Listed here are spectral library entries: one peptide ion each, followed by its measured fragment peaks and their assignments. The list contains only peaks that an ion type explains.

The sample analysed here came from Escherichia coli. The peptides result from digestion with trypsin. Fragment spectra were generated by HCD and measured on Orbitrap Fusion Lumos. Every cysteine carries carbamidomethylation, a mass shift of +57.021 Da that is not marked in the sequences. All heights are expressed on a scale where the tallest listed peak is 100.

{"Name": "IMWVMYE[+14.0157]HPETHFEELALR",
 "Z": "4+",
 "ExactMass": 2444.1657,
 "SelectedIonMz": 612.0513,
 "mz": [159.092,175.120,217.138,245.133,288.204,417.197,431.214,551.020,551.271,584.343,595.628,601.369,639.308,671.346,672.331,730.411,734.358,739.876,778.038,811.405,860.449,877.481,892.937,958.458,1007.993,1341.683],
 "h": [11,12,44,18,21,6,4,6,3,4,6,4,19,17,22,5,100,7,19,5,11,4,15,38,9,11],
 "annotation": ["W immonium","y1","a2","b2","y2","int. MWV","b3","y17^4+","y17^4+ isotope","y5-NH3","y14^3+","y5","y15^3+","y11^2+","y16^3+","y6","y17^3+","y12^2+","y18^3+","y13^2+","y7-NH3","y7","y14^2+","y15^2+","y16^2+","y11"]}
Est. probability: 90%

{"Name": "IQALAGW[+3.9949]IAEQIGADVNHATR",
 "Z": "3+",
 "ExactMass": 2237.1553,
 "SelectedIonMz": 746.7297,
 "mz": [157.134,175.120,185.129,214.156,225.124,242.151,248.104,276.168,296.162,313.188,319.142,347.205,384.226,398.278,426.273,432.226,442.231,469.316,470.736,484.266,497.310,582.795,598.308,655.829,691.347,697.377,709.035,741.056,744.408,812.404,842.927,843.429,857.490,871.438,883.441,906.957,940.463,963.499,990.012,999.017,1053.547,1057.572,1063.047,1164.581,1181.606,1185.630,1310.648,1381.687,1494.770,1495.774],
 "h": [2,4,3,2,12,49,2,2,2,40,5,4,7,4,10,4,2,2,2,2,8,2,5,2,9,6,4,8,3,8,6,7,3,37,6,49,45,29,2,100,16,4,3,3,10,2,8,16,2,3],
 "annotation": ["int. AL-CO","y1","int. AL","a2","b2-NH3","b2","int. GW[+3.9949]","y2","b3-NH3","b3","int. AGW[+3.9949]","y3","int. QALA","a4","b4","int. LAGW[+3.9949]","int. IAEQ","a5","y9^2+","y4","b5","y11-NH3^2+","y5","y12^2+","y13^2+","y6","y20^3+","parent-NH3^3+","b7","y7","y15^2+","y15^2+ isotope","b8","y16^2+","y8","y17^2+","y9","y18^2+","y19-H2O^2+","y19^2+","y10","b10","y20^2+","y11-NH3","y11","b11","y12","y13","y14","y14 isotope"]}
Est. probability: 90%